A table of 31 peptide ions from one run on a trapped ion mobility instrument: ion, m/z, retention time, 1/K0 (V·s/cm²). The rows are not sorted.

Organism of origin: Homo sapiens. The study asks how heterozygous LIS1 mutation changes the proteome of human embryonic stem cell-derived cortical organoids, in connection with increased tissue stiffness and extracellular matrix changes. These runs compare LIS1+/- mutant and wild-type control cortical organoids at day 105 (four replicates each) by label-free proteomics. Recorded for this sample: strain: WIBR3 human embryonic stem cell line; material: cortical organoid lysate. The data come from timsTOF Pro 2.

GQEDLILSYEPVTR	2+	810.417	57.3	1.010
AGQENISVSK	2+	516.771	9.9	0.809
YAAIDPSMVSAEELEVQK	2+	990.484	60.3	1.124
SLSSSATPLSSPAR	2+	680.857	27.3	0.933
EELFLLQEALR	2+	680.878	73.9	0.945
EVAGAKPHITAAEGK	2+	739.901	9.7	0.987
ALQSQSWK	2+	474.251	13.4	0.783
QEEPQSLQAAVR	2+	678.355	26.3	0.926
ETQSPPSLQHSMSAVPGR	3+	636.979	31.8	0.819
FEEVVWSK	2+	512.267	39.1	0.809
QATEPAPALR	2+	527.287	16.8	0.801
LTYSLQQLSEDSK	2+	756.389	47.0	0.987
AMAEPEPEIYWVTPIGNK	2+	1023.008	68.4	1.133
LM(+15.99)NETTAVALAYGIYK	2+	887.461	59.8	1.074
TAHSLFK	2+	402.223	7.8	0.733
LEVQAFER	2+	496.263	34.3	0.789
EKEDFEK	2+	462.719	2.7	0.755
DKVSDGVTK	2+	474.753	3.1	0.757
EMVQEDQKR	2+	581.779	4.0	0.883
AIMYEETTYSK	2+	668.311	29.0	0.933
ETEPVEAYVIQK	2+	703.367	41.2	0.948
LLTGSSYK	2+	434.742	14.5	0.753
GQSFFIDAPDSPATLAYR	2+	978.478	65.9	1.106
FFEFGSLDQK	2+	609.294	56.7	0.912
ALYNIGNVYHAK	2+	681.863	36.6	0.994
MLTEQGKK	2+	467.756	2.0	0.776
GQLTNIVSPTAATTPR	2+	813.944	43.2	0.995
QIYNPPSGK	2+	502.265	14.1	0.810
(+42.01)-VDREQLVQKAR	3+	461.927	21.7	0.749
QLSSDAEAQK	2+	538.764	5.0	0.821
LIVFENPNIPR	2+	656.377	54.9	0.920